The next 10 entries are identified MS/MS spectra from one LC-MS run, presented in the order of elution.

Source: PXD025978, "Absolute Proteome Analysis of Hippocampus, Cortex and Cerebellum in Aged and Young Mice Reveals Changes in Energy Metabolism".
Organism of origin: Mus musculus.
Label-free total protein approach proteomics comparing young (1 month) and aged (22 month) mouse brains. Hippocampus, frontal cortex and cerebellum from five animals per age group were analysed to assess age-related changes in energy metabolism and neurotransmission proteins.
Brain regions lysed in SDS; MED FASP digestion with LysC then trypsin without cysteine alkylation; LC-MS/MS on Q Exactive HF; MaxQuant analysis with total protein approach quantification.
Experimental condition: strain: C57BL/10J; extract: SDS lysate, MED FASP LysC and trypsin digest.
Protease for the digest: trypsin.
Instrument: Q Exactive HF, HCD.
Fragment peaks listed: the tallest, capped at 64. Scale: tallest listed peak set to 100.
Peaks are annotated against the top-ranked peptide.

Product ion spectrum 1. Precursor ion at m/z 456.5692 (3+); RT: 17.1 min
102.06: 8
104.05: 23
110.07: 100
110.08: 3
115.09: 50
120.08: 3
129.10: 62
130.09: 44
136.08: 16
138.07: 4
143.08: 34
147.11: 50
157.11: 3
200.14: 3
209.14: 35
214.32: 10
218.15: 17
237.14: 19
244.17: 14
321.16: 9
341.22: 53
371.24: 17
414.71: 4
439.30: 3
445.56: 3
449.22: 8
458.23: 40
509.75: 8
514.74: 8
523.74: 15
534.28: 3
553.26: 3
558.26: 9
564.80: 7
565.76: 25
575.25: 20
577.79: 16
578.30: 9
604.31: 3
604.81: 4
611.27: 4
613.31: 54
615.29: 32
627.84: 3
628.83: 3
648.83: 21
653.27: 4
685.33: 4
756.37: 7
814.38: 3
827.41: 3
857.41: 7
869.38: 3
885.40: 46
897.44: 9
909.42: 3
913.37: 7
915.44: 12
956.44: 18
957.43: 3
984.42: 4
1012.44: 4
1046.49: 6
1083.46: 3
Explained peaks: 147.11 [y1], 244.17 [y2], 341.22 [y3], 577.79 [y10^2], 613.31 [y11^2], 648.83 [y12^2], 143.08 [b2], 129.10 [y1-H2O], 130.09 [y1-NH3], 115.09 [a2], 102.06 [imm E]
Match: AAAERAQEAEPPK
How sure: 0.98
Runners-up: nothing close
Modified residues: none; Bond coverage: 6 of 12; Source protein: Protein unc-13 homolog A (Unc13a, Q4KUS2); Protein positions: 421-433; Precursor neutral mass: 1366.686 Da; Order taken from the database: E4-E10

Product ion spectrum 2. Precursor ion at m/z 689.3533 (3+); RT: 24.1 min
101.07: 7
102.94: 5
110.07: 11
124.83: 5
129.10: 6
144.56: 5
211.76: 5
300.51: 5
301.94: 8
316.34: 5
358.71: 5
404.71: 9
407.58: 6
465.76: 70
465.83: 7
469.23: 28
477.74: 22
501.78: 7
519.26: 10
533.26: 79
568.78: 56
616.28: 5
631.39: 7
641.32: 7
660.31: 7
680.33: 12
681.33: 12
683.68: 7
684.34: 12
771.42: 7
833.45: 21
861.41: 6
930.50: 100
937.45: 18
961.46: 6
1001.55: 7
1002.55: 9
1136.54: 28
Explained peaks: 631.39 [y5], 833.45 [y7], 930.50 [y8], 465.76 [y8^2], 1001.55 [y9], 404.71 [b7^2], 937.45 [b8], 469.23 [b8^2], 533.26 [b9^2], 1136.54 [b10], 568.78 [b10^2], 129.10 [y1-H2O], 683.68 [p-NH3^3], 101.07 [imm Q], 110.07 [imm H]
Match: HLRDQSAEQAPSDLSQRK
How sure: 0.90
Runners-up: nothing close
Modified residues: none; Bond coverage: 6 of 17; Source protein: Deubiquitinating protein VCPIP1 (Vcpip1, Q8CDG3); Protein positions: 1122-1139; Precursor neutral mass: 2065.038 Da; Order taken from the database: H1-A7, S12-D13, L14-K18

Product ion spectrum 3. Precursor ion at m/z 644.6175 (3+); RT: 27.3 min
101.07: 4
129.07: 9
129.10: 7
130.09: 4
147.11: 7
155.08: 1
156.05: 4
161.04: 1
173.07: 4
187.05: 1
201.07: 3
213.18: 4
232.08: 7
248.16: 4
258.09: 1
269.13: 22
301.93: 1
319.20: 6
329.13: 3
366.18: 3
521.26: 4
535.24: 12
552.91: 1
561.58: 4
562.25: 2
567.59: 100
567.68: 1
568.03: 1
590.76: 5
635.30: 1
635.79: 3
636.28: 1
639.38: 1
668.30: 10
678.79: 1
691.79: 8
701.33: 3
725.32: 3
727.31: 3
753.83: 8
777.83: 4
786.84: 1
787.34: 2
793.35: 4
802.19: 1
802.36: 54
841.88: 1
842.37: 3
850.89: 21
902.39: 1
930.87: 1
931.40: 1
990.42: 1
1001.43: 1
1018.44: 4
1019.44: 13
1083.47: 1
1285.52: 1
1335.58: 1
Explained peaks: 147.11 [y1], 248.16 [y2], 319.20 [y3], 521.26 [y5], 636.28 [y6], 1335.58 [y13], 668.30 [y13^2], 725.32 [y14^2], 753.83 [y15^2], 802.36 [y16^2], 850.89 [y17^2], 567.59 [y17^3], 902.39 [y18^2], 129.07 [b2], 232.08 [b3], 329.13 [b4], 129.10 [y1-H2O], 130.09 [y1-NH3], 793.35 [y16-H2O^2], 841.88 [y17-H2O^2], 842.37 [y17-NH3^2], 101.07 [a2], 155.08 [internal PG], 161.04 [internal GC], 173.07 [internal CP-CO], 201.07 [internal CP], 258.09 [internal GCP], 366.18 [internal PPGN]
Match: AGCPPGNPTAGRNCDSDATK
How sure: 0.99
Runners-up: nothing close
Modified residues: none; Bond coverage: 11 of 19; Source protein: Tryptophan--tRNA ligase, cytoplasmic (Wars1, P32921); Protein positions: 64-83; Precursor neutral mass: 1930.831 Da; Order taken from the database: A1-G2, P8-C14, S16-D17

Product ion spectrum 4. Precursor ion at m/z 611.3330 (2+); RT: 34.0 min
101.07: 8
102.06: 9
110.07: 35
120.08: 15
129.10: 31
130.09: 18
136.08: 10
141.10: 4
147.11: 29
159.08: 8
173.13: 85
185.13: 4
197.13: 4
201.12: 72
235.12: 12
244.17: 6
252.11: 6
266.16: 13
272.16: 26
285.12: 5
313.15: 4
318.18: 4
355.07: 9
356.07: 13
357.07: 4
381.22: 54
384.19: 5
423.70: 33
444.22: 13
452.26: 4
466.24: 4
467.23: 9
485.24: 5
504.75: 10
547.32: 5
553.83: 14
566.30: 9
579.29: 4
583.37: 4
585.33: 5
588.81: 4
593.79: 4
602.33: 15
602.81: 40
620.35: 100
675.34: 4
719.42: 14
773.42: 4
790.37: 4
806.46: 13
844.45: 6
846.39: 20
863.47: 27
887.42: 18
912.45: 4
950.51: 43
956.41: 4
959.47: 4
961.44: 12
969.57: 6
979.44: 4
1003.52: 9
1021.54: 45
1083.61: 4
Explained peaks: 147.11 [y1], 381.22 [y3], 452.26 [y4], 620.35 [y6], 719.42 [y7], 806.46 [y8], 863.47 [y9], 950.51 [y10], 1021.54 [y11], 201.12 [b2], 272.16 [b3], 129.10 [y1-H2O], 130.09 [y1-NH3], 266.16 [y2-H2O], 485.24 [b6-H2O], 173.13 [a2], 244.17 [a3], 602.33 [p-H2O^2], 159.08 [internal AS], 185.13 [internal LA], 197.13 [internal VP], 235.12 [internal PH], 110.07 [imm H]
Match: SLASGSVPAAPHK
How sure: 0.99
Runners-up: nothing close
Modified residues: none; Bond coverage: 9 of 12; Source protein: Microtubule-associated protein 4 (Map4, P27546); Protein positions: 713-725; Precursor neutral mass: 1220.651 Da; Order taken from the database: S1-L2, P8-A9, P11-H12

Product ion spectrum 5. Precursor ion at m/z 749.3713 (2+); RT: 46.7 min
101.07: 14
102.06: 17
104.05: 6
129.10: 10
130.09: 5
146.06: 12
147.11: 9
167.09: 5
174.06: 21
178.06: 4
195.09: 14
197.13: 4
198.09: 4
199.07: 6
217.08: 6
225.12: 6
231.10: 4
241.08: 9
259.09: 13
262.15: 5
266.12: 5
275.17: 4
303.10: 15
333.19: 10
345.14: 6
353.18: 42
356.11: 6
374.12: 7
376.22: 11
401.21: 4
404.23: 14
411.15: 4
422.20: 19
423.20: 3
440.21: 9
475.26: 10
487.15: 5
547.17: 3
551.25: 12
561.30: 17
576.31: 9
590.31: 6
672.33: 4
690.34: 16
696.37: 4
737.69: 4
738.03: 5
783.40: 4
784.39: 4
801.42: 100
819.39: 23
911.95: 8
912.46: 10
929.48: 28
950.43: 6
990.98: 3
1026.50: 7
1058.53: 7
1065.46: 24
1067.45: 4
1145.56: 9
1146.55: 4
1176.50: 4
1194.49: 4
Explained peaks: 262.15 [y2], 333.19 [y3], 404.23 [y4], 475.26 [y5], 576.31 [y6], 801.42 [y8], 401.21 [y8^2], 929.48 [y9], 1058.53 [y10], 1145.56 [y11], 225.12 [b2], 353.18 [b3], 440.21 [b4], 783.40 [y8-H2O], 784.39 [y8-NH3], 912.46 [y9-NH3], 422.20 [b4-H2O], 551.25 [b5-H2O], 197.13 [a2], 199.07 [internal SE-H2O], 217.08 [internal SE], 345.14 [internal QSE], 101.07 [imm Q], 102.06 [imm E]
Match: (pyro)-QLQSEQPQTAAARS
How sure: 0.99
Runners-up: nothing close
Modified residues: cyclisation to pyroglutamate on the N-terminus; Bond coverage: 10 of 13; Source protein: V-type proton ATPase subunit H (Atp6v1h, Q8BVE3); Protein positions: 470-483; Precursor neutral mass: 1496.728 Da; Order taken from the database: Q1-L2, P7-Q8, R13-S14

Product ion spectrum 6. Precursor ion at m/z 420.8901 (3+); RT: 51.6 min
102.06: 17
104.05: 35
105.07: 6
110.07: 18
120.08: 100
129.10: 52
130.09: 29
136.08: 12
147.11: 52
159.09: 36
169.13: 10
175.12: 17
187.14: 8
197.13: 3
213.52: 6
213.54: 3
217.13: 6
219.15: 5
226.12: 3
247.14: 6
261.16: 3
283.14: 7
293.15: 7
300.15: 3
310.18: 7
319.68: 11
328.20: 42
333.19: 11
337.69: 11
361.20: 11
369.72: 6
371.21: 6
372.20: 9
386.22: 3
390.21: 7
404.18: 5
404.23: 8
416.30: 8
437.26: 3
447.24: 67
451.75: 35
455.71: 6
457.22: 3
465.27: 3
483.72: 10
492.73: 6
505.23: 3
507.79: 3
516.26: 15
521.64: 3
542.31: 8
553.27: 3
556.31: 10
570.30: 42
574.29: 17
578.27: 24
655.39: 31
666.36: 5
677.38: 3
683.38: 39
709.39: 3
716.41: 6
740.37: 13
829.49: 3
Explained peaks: 147.11 [y1], 333.19 [y2], 390.21 [y3], 447.24 [y4], 578.27 [y5], 574.29 [y10^2], 570.30 [b5], 683.38 [b6], 129.10 [y1-H2O], 130.09 [y1-NH3], 553.27 [b5-NH3], 666.36 [b6-NH3], 542.31 [a5], 655.39 [a6], 457.22 [internal ERGN], 102.06 [imm E], 104.05 [imm M], 159.09 [imm W]
Match: LERGNLMGGWK
How sure: 0.99
Runners-up: nothing close
Modified residues: none; Bond coverage: 7 of 10; Precursor neutral mass: 1259.648 Da; Order taken from the database: E2-N5

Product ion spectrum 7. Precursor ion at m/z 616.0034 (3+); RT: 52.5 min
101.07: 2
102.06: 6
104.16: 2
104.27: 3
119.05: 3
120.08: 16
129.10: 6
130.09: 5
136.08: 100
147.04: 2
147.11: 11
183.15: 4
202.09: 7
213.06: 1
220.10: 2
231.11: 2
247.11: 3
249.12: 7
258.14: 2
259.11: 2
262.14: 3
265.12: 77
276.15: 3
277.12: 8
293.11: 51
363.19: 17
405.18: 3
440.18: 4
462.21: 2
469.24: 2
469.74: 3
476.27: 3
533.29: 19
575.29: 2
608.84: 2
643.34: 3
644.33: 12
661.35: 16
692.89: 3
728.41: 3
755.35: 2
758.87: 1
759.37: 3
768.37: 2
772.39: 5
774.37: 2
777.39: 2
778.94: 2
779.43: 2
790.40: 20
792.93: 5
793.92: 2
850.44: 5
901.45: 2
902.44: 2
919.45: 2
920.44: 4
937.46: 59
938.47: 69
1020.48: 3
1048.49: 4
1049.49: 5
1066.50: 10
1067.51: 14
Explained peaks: 147.11 [y1], 262.14 [y2], 608.84 [b11^2], 692.89 [b13^2], 728.41 [b14^2], 792.93 [b15^2], 850.44 [b16^2], 129.10 [y1-H2O], 130.09 [y1-NH3], 759.37 [y7-H2O], 120.08 [b2-NH3^2], 102.06 [imm E]
Match: VRDSTGARIIFPAAEDK
How sure: 0.90
Runners-up: nothing close
Modified residues: none; Bond coverage: 5 of 16; Source protein: Vigilin (Hdlbp, Q8VDJ3); Protein positions: 753-769; Precursor neutral mass: 1844.988 Da; Order taken from the database: V1-F11, P12-A13

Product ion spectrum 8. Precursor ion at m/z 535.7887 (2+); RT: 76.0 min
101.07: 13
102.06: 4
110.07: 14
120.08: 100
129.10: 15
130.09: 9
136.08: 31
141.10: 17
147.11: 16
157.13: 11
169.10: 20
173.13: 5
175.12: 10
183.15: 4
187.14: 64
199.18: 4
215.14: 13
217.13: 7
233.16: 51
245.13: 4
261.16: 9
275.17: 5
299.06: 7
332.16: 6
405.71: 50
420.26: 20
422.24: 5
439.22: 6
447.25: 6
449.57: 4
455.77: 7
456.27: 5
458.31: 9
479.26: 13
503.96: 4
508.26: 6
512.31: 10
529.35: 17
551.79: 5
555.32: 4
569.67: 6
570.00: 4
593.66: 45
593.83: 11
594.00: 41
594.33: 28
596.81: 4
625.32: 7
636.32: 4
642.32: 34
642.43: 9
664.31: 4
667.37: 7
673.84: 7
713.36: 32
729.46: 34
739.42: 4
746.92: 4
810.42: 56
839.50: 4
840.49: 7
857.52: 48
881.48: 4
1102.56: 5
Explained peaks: 147.11 [y1], 275.17 [y3], 422.24 [y4], 479.26 [y5], 642.32 [y6], 713.36 [y7], 810.42 [y8], 405.71 [y8^2], 261.16 [b2], 129.10 [y1-H2O], 130.09 [y1-NH3], 233.16 [a2], 141.10 [internal PA-CO], 169.10 [internal PA], 217.13 [internal FP-CO], 245.13 [internal FP], 332.16 [internal PAY], 120.08 [imm F], 136.08 [imm Y]
Match: LFPAYGFGAK
How sure: 0.99
Runners-up: nothing close
Modified residues: none; Bond coverage: 7 of 9; Source protein: Copine-9 (Cpne9, Q1RLL3); Protein positions: 349-358; Precursor neutral mass: 1069.563 Da; Order taken from the database: L1-F2, G8-A9

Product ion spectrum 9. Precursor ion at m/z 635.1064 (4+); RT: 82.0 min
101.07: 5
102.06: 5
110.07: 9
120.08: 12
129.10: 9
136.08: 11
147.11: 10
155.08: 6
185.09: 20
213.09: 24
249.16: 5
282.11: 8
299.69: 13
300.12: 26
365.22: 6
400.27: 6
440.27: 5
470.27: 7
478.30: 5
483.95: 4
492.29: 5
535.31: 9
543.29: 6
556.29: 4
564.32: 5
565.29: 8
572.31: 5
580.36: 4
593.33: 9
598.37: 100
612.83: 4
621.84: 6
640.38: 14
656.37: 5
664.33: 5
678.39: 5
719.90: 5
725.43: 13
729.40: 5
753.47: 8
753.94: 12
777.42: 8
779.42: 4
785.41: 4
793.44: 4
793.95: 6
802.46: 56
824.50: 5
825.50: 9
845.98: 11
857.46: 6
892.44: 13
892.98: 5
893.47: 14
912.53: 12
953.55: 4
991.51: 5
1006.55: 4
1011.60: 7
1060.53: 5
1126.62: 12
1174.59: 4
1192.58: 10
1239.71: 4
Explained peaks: 147.11 [y1], 440.27 [y4], 640.38 [y6], 753.47 [y7], 824.50 [y8], 953.55 [y9], 470.27 [y13^3], 565.29 [b10^2], 621.84 [b11^2], 678.39 [b12^2], 857.46 [b15^2], 892.98 [b16^2], 129.10 [y1-H2O], 556.29 [b10-H2O^2], 612.83 [b11-H2O^2], 719.90 [b13-H2O^2], 102.06 [a1], 101.07 [imm Q], 110.07 [imm H]
Match: EAAHSNRILHLLTQEALSIHGVK
How sure: 0.90
Runners-up: nothing close
Modified residues: none; Bond coverage: 9 of 22; Source protein: Delta-1-pyrroline-5-carboxylate synthase (Aldh18a1, Q9Z110); Protein positions: 508-530; Precursor neutral mass: 2536.396 Da; Order taken from the database: E1-H10, T13-Q14, S18-I19, H20-V22

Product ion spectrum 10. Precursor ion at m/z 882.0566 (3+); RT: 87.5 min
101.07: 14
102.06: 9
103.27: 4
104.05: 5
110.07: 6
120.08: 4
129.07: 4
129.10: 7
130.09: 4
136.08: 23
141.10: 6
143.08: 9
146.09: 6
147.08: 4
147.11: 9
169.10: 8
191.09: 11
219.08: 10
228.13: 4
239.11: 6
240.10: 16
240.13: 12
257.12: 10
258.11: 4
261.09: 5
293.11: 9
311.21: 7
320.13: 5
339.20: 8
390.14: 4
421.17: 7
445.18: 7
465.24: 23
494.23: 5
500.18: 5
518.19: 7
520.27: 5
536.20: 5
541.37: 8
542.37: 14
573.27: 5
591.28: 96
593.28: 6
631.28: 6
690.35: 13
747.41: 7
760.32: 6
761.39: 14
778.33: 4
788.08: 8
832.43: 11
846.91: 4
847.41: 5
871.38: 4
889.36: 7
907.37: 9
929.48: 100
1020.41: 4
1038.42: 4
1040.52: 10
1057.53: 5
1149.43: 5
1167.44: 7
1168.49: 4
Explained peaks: 147.11 [y1], 494.23 [y4], 591.28 [y5], 690.35 [y6], 761.39 [y7], 832.43 [y8], 929.48 [y9], 465.24 [y9^2], 1057.53 [y10], 219.08 [b2], 320.13 [b3], 536.20 [b5], 778.33 [b7], 907.37 [b8], 1038.42 [b9], 1167.44 [b10], 129.10 [y1-H2O], 130.09 [y1-NH3], 573.27 [y5-H2O], 1040.52 [y10-NH3], 520.27 [y10-H2O^2], 518.19 [b5-H2O], 631.28 [b6-H2O], 760.32 [b7-H2O], 889.36 [b8-H2O], 1020.41 [b9-H2O], 1149.43 [b10-H2O], 191.09 [a2], 141.10 [internal PA-CO], 143.08 [internal AA], 169.10 [internal PA], 240.10 [internal EQ-H2O], 240.13 [internal PAA], 257.12 [internal QQ], 258.11 [internal EQ], 261.09 [internal EM], 293.11 [internal EY], 339.20 [internal PAAV], 390.14 [internal EEM], 421.17 [internal YEQ], 445.18 [internal PSME], 101.07 [imm Q], 102.06 [imm E], 104.05 [imm M], 136.08 [imm Y]
Match: SMTSELEEMEYEQQPAAVPSMEK
How sure: 0.99
Runners-up: nothing close
Modified residues: none; Bond coverage: 15 of 22; Source protein: SH3 and multiple ankyrin repeat domains protein 1 (Shank1, D3YZU4); Protein positions: 788-810; Precursor neutral mass: 2643.148 Da; Order taken from the database: S1-M2, S4-E5, L6-E7, Y11-Q13, S20-E22